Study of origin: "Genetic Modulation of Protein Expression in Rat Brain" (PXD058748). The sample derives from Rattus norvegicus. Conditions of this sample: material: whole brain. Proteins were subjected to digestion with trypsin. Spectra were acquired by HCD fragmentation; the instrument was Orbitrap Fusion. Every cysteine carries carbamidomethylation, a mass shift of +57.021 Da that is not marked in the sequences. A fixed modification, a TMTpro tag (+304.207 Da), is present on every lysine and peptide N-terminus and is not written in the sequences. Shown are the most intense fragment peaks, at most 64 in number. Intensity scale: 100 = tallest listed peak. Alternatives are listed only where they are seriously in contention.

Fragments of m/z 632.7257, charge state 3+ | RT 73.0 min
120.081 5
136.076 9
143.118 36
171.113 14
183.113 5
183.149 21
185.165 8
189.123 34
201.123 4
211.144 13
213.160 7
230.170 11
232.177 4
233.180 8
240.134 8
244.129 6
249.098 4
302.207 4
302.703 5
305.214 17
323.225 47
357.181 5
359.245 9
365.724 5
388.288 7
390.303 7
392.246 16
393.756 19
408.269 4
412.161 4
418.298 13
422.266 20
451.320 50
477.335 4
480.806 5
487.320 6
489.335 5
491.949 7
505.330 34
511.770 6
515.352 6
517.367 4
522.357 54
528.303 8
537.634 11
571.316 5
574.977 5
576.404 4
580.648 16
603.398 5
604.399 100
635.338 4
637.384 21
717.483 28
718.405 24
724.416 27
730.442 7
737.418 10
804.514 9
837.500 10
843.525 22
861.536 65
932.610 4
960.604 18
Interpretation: SIVISGVVLSDAK 99%
PTMs: only the fixed ones | Calculated mass: 1895.1589 Da | Precursor mass error: -1.9 ppm | Bond coverage: 12 of 12 | Order taken from the database: none
Peak labels:
y1+ 451.320
y2+ 522.357
y3+ 637.384
y4+ 724.416
y5+ 837.500
b1+ 392.246
b2+ 505.330
b3+ 604.399
b4+ 717.483
b5+ 804.514
b6+ 861.536
b7+ 960.604
b2-H2O+ 487.320
b6-H2O+ 843.525
a2+ 477.335
a3+ 576.404
a7+ 932.610
internal IS-H2O 183.113
internal IV-CO 185.165
internal IS 201.123
internal IV 213.160
internal SGV 244.129
tag ion 305.214